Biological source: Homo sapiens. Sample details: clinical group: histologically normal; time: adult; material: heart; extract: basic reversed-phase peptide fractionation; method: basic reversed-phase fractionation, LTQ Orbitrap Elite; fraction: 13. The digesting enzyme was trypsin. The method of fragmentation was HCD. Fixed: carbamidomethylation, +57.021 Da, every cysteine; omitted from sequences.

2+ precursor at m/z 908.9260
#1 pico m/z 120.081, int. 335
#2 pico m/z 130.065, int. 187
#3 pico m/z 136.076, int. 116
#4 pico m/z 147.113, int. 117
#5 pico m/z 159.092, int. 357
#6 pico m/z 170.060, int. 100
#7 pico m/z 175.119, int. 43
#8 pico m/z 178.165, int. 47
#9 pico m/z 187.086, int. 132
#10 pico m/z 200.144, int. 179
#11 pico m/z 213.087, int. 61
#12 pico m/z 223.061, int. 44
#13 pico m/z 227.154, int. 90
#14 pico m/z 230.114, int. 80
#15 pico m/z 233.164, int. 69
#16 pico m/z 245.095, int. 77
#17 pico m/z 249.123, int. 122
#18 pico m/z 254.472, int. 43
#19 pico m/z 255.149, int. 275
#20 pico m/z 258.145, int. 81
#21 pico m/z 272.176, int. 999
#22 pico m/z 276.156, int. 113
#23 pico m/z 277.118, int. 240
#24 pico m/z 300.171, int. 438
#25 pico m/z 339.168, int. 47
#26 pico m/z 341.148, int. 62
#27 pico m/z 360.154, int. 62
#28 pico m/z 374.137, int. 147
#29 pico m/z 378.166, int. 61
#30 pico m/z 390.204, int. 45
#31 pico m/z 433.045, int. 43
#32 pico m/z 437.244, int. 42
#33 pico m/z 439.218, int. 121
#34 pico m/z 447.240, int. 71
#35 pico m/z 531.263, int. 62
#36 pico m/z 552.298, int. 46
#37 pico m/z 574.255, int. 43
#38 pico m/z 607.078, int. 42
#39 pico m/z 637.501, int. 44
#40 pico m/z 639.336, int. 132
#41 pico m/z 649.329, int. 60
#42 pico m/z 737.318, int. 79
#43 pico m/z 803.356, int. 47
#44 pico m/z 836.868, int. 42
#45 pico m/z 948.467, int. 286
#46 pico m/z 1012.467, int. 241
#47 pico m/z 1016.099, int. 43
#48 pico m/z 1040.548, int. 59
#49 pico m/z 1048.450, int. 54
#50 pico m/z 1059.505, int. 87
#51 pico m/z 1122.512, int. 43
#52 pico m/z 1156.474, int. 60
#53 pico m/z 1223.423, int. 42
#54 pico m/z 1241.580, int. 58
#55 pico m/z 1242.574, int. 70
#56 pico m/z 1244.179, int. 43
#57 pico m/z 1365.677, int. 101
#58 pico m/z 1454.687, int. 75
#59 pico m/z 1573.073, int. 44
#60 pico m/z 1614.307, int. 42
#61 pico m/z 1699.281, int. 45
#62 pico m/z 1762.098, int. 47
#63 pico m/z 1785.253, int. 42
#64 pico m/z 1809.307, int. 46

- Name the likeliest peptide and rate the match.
  WLFETQPM(+15.99)ESLYEK (very high)

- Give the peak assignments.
  120.081 = imm. F; 136.076 = imm. Y; 147.113 = y1; 159.092 = imm. W; 230.114 = internal TQ; 245.095 = internal PM(+15.99); 249.123 = internal FE-CO; 258.145 = y2-H2O; 272.176 = a2; 276.156 = y2; 277.118 = internal FE; 300.171 = b2; 360.154 = internal FET-H2O; 374.137 = internal PM(+15.99)E; 378.166 = internal FET; 390.204 = internal LFE; 439.218 = y3; 447.240 = b3; 552.298 = y4; 574.255 = internal PM(+15.99)ESL; 639.336 = y5; 737.318 = internal PM(+15.99)ESLY; 948.467 = y8-CH4SO; 1012.467 = y8; 1122.512 = y9-H2O; 1241.580 = y10; 1242.574 = y10 13C